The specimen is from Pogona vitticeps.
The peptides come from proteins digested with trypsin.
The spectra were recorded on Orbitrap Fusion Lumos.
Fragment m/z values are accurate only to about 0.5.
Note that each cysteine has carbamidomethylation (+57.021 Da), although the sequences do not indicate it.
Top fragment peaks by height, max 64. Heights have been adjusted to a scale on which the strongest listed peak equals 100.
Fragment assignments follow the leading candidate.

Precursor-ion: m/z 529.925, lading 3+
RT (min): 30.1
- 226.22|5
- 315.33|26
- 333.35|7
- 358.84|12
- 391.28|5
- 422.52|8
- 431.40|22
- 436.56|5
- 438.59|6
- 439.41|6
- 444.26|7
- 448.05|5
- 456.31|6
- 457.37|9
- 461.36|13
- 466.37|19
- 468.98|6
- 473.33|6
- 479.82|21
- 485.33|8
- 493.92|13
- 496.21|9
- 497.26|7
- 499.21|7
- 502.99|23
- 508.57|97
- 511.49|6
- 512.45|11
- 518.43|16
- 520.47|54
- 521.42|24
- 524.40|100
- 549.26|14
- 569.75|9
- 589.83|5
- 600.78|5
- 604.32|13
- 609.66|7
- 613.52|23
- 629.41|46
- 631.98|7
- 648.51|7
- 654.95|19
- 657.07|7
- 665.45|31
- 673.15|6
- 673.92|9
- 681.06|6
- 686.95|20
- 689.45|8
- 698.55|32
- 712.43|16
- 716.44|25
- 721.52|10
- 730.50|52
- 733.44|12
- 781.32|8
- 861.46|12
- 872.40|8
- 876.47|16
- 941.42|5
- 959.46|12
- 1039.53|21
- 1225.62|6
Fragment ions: 333.35 is y3 +ASR | 461.36 is y4 +K | 629.41 is y6 +PA | 315.33 is y6++ | 716.44 is y7 +S | 358.84 is y7++ | 876.47 is y8 +C | 1039.53 is y9 +Y | 520.47 is y9++ | 569.75 is y10++ +V | 1225.62 is y11 +S | 613.52 is y11++ | 686.95 is y12++ +M(ox) | 730.50 is y13++ +S | 549.26 is b5 | 712.43 is b6 +Y | 872.40 is b7 +C | 959.46 is b8 +S | 444.26 is y4-NH3 | 604.32 is y11-H2O++ | 721.52 is y13-H2O++ | 941.42 is b8-H2O | 654.95 is b12-H2O++ | 698.55 is b13-H2O++
Suggested sequence: KSM(ox)SVYCSPAKASR (confidence 99%)
Modified residues: oxidation on M3; Monoisotopic mass: 1586.7545 Da; Matched intensity: 44%; Bonds covered: 10 of 13; Species: Pogona vitticeps; Measured neutral mass: 1586.753 Da; Residues the ladder does not order: P9-A10, A12-R14